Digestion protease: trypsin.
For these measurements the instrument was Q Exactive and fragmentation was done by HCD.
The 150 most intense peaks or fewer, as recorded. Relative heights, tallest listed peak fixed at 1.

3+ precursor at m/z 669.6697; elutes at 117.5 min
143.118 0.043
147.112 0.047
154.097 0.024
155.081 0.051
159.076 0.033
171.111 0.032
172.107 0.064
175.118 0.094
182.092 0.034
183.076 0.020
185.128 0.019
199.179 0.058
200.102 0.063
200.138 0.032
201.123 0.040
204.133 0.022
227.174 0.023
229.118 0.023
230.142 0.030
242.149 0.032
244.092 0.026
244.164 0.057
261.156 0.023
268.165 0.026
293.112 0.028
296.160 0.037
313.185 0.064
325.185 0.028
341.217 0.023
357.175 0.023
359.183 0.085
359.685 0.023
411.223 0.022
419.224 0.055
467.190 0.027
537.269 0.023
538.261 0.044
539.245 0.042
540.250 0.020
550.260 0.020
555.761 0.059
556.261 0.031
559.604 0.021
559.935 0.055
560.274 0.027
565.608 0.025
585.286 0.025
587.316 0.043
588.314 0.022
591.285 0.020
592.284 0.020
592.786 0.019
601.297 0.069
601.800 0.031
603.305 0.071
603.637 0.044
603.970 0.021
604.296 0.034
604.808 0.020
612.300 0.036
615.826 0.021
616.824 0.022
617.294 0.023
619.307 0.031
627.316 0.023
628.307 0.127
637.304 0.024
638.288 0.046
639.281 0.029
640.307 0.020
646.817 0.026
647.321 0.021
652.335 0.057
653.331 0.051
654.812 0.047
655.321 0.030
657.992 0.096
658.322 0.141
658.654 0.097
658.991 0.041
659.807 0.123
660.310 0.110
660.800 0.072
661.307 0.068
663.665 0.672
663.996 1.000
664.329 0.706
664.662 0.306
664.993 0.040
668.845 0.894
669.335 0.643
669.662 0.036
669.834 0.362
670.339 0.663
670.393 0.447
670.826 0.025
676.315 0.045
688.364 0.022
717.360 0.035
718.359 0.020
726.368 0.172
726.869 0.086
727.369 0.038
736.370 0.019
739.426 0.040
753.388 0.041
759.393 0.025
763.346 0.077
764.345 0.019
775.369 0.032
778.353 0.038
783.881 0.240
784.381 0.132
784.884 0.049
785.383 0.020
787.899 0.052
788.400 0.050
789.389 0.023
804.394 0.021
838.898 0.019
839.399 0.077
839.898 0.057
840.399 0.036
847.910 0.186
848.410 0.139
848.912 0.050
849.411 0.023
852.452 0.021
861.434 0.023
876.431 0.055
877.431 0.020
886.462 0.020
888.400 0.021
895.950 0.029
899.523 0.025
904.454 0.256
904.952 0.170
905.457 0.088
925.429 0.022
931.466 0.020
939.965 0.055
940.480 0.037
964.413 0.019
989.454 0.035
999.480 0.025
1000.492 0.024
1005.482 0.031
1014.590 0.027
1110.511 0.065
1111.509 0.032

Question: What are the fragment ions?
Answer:
175.12	y(1)+ +R
230.14	y(3)++ +QR
717.36	y(5)+ +EE
359.18	y(5)++
537.27	y(8)++ +QLD
601.30	y(9)++ +Q
726.37	y(11)++ +LH
783.88	y(12)++ +D
847.91	y(13)++ +Q
565.61	y(13)+++
904.45	y(14)++ +L
603.31	y(14)+++
939.97	y(15)++ +A
200.10	b(2)+ +QA
313.19	b(3)+ +L
838.90	b(14)++
775.37	y(12)-NH3++
839.40	y(13)-NH3++
182.09	b(2)-H2O+
183.08	b(2)-NH3+
296.16	b(3)-NH3+
538.26	b(5)-H2O+
539.25	b(5)-NH3+
789.39	b(7)-NH3+
637.30	b(11)-NH3++
172.11	a(2)+
663.67	precursor-H2O+++
664.00	precursor-NH3+++
185.13	internal-AL
201.12	internal-DL-CO
229.12	internal-DL
242.15	internal-LQ
244.09	internal-QD
357.18	internal-LQD
359.69	y(5)++ iso1
540.25	b(5)-NH3+ iso1
601.80	y(9)++ iso1
603.64	y(14)+++ iso1
603.97	y(14)+++ iso2
664.33	precursor-NH3+++ iso1
664.66	precursor-NH3+++ iso2
664.99	precursor-NH3+++ iso3
718.36	y(5)+ iso1
726.87	y(11)++ iso1
727.37	y(11)++ iso2
784.38	y(12)++ iso1
784.88	y(12)++ iso2
785.38	y(12)++ iso3
839.90	y(13)-NH3++ iso1
840.40	y(13)-NH3++ iso2
848.41	y(13)++ iso1
848.91	y(13)++ iso2
849.41	y(13)++ iso3
904.95	y(14)++ iso1
905.46	y(14)++ iso2

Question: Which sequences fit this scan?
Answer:
1) QALQDLHQQLDEEQRR - confident